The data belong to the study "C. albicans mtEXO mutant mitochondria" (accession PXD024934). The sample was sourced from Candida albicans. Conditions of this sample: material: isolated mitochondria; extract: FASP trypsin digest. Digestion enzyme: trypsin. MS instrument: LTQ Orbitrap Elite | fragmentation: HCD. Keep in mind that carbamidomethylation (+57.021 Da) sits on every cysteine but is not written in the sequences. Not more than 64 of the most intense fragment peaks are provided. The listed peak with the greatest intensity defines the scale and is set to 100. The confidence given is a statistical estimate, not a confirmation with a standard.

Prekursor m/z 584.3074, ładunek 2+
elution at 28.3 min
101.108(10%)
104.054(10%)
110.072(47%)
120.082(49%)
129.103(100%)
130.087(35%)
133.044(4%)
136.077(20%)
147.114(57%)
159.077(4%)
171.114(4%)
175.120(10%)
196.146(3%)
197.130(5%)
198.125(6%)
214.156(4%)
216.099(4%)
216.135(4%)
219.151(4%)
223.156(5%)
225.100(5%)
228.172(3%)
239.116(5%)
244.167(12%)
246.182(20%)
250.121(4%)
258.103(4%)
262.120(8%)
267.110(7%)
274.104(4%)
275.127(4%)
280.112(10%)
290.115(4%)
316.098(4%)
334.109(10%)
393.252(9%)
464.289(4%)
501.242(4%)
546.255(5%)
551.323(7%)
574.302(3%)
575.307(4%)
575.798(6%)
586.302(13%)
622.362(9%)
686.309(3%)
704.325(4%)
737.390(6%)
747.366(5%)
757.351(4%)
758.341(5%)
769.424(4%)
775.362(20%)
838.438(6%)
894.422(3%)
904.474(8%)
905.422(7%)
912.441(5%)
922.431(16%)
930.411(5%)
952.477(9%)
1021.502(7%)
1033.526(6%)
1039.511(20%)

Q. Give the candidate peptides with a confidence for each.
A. KSNTDASAFVK
Reliability: 0.99

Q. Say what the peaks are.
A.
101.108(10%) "a1"
104.054(10%) "?"
110.072(47%) "?"
120.082(49%) "imm(F)"
129.103(100%) "y1-18"
130.087(35%) "y1-17"
133.044(4%) "?"
136.077(20%) "?"
147.114(57%) "y1"
159.077(4%) "int AS"
171.114(4%) "?"
175.120(10%) "?"
196.146(3%) "?"
197.130(5%) "?"
198.125(6%) "b2-18"
214.156(4%) "?"
216.099(4%) "int NT"
216.135(4%) "b2"
219.151(4%) "?"
223.156(5%) "?"
225.100(5%) "?"
228.172(3%) "y2-18"
239.116(5%) "?"
244.167(12%) "?"
246.182(20%) "y2"
250.121(4%) "?"
258.103(4%) "?"
262.120(8%) "?"
267.110(7%) "?"
274.104(4%) "int DAS"
275.127(4%) "?"
280.112(10%) "?"
290.115(4%) "?"
316.098(4%) "?"
334.109(10%) "?"
393.252(9%) "y3"
464.289(4%) "y4"
501.242(4%) "?"
546.255(5%) "b5"
551.323(7%) "y5"
574.302(3%) "?"
575.307(4%) "prec-18^2+"
575.798(6%) "prec-17^2+"
586.302(13%) "?"
622.362(9%) "y6"
686.309(3%) "b7-18"
704.325(4%) "b7"
737.390(6%) "y7"
747.366(5%) "a8"
757.351(4%) "b8-18"
758.341(5%) "b8-17"
769.424(4%) "?"
775.362(20%) "b8"
838.438(6%) "y8"
894.422(3%) "?"
904.474(8%) "?"
905.422(7%) "?"
912.441(5%) "?"
922.431(16%) "b9"
930.411(5%) "?"
952.477(9%) "y9"
1021.502(7%) "b10"
1033.526(6%) "?"
1039.511(20%) "y10"

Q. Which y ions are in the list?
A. y1, y2, y3, y4, y5, y6, y7, y8, y9 and y10.

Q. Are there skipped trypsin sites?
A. After K1; 1 in total.

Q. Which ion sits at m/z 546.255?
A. That peak, m/z 546.255, is b5: the first 5 residues (KSNTD), charge 1+.